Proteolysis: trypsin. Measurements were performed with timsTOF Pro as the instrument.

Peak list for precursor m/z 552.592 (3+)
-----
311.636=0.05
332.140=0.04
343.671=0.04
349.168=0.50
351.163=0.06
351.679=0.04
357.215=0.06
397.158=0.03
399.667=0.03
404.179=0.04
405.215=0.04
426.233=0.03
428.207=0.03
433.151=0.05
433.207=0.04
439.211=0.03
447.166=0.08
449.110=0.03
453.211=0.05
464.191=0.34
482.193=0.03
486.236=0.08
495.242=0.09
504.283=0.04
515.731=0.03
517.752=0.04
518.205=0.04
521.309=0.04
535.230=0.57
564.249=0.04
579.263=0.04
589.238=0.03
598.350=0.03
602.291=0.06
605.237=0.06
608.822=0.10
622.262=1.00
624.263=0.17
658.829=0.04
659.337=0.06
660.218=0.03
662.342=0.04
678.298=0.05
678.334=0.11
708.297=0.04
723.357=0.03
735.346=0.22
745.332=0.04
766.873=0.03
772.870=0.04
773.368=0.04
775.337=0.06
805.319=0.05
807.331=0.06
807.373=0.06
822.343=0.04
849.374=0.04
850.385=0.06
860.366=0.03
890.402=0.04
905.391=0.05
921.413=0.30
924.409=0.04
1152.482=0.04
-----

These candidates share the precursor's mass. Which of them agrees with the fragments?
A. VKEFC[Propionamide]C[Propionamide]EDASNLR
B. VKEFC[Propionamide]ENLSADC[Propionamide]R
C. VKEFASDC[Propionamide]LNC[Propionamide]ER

B, namely VKEFC[Propionamide]ENLSADC[Propionamide]R.

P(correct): 99%
Labelled peaks:
ion	m/z
y5 2+	311.636
y2-NH3	332.140
y2	349.168
b3	357.215
int(KEF)	405.215
y3-NH3	447.166
y3	464.191
b4	504.283
b8 2+	517.752
y4-NH3	518.205
y4	535.230
int(KEFC[Propionamide])	579.263
y5-NH3	605.237
y5	622.262
b5	678.334
y6	735.346
b6	807.373
b7	921.413
y9	1152.482